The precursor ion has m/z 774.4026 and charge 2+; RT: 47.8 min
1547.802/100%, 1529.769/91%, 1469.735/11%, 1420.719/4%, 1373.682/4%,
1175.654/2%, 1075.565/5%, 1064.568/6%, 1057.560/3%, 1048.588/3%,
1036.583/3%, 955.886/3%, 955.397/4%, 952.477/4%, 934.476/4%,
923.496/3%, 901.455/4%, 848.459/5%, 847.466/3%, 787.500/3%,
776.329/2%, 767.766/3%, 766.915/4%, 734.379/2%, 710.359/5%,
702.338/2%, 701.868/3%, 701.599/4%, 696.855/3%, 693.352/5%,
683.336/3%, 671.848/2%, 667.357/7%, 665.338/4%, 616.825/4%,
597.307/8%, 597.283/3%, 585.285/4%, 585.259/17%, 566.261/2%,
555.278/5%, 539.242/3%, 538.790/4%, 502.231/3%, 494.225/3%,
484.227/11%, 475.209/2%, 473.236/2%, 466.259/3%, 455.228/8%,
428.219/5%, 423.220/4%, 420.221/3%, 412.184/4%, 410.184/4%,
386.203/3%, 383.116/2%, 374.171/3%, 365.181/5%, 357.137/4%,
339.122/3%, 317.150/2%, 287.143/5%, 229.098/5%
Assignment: QSTGVEVIHLGHDR
P(correct): 99%
Modified residues: none | Chemical formula: C65H106N22O22 | Monoisotopic mass: 1546.7852 Da | Precursor mass error: +3.5 ppm | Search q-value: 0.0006 | Protein: Fused isobutyryl-CoA mutase (icmF, A0A1J7CIH4) | Position in protein: 37-50 | Precursor neutral mass: 1546.791 Da | Termini: one end was not made by the enzyme | Order not fixed by the main ion series: S2-T3, E6-V7, G11-D13
Marked peaks: b3 317.150; b4-NH3 357.137; b4 374.171; y3-NH3 410.184; b5-H2O 455.228; b5 473.236; y4 484.227; b6-NH3 585.259; y5 597.307; b7-H2O 683.336; y13-NH3(2+) 701.868; y13(2+) 710.359; y6 734.379; y7 847.466; b9-NH3 934.476; a10 1036.583; y9-H2O 1057.560; b10 1064.568; y9 1075.565; b13 1373.682; parent 1547.802

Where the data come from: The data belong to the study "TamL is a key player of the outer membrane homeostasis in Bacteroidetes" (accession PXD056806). The sample was prepared from Flavobacterium johnsoniae. Sample details: medium: CYE medium. The digest was prepared with trypsin. The data come from timsTOF Pro.